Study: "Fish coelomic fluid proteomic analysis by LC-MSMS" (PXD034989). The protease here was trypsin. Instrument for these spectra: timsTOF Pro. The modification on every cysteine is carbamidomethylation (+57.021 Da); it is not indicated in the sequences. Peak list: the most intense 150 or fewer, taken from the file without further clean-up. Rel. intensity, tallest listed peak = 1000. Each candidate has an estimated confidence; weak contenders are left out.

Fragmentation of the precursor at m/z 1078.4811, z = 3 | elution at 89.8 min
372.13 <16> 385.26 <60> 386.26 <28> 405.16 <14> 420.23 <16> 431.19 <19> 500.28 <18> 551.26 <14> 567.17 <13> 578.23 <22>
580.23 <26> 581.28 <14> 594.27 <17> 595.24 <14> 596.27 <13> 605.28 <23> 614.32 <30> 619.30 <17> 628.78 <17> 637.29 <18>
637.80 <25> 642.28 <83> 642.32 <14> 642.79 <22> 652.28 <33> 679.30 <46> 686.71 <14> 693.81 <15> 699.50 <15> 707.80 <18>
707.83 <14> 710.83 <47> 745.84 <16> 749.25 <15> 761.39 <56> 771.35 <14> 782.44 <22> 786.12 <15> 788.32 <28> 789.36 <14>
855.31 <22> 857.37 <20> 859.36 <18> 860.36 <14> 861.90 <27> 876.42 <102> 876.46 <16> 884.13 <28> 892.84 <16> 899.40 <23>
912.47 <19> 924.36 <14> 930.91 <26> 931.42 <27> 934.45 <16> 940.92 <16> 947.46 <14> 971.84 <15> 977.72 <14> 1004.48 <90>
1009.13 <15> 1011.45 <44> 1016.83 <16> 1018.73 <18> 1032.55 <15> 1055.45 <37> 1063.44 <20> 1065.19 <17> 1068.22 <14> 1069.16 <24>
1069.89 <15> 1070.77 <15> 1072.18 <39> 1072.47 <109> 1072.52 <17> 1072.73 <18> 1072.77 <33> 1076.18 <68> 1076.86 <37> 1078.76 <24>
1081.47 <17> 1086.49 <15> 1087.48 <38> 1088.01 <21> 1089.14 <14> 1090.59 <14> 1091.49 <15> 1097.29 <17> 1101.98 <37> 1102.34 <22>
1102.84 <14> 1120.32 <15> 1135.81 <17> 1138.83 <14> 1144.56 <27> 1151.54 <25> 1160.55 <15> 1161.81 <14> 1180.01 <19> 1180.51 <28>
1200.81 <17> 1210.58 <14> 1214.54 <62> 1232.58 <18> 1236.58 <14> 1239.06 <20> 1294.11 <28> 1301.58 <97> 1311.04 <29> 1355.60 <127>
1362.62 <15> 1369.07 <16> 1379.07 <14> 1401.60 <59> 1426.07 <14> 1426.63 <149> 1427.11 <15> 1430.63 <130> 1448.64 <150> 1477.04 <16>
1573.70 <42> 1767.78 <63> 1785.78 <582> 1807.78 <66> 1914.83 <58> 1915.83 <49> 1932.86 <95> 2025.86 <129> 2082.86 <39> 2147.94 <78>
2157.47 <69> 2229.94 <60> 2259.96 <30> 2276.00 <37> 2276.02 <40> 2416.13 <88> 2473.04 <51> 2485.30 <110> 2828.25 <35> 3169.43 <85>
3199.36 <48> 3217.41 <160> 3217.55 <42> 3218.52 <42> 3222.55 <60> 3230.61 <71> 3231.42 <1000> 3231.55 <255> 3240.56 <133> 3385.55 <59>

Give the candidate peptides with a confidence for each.
#1 TDYDVGHAVQQSFPDFAM[Oxidation]GFQDFNDPLR (high, 99%)

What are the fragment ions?
y3 = 385.26, y3 isotope = 386.26, internal-PDFA = 431.19, y4 = 500.28, internal-PDFAM[Oxidation] = 578.23, y10-NH3++ = 596.27, y5 = 614.32, b12-H2O++ = 642.28, b12-H2O++ isotope = 642.79, y6 = 761.39, b7 = 788.32, b8 = 859.36, b8 isotope = 860.36, y7 = 876.42, b17-H2O++ = 930.91, b17-H2O++ isotope = 931.42, y8 = 1004.48, parent-H2O+++ = 1072.47, b10 = 1086.49, y9 = 1151.54, b11 = 1214.54, b12 = 1301.58, y11 = 1355.60, y12 = 1426.63, b13-H2O = 1430.63, b13 = 1448.64, y13 = 1573.70, y15-H2O = 1767.78, y15 = 1785.78, b16 = 1807.78, y16-H2O = 1914.83, y16-H2O isotope = 1915.83, y16 = 1932.86, b18 = 2025.86, b19 = 2082.86, y18 = 2147.94, b20 = 2229.94, y19 = 2276.00, b22 = 2473.04

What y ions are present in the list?
y3, y4, y5, y6, y7, y8, y9, y11, y12, y13, y15, y16, y18 and y19.

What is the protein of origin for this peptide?
Inter-alpha-trypsin inhibitor heavy chain H3-like (LOC110494030, A0A8C7VP41, Oncorhynchus mykiss), residues 661 to 688.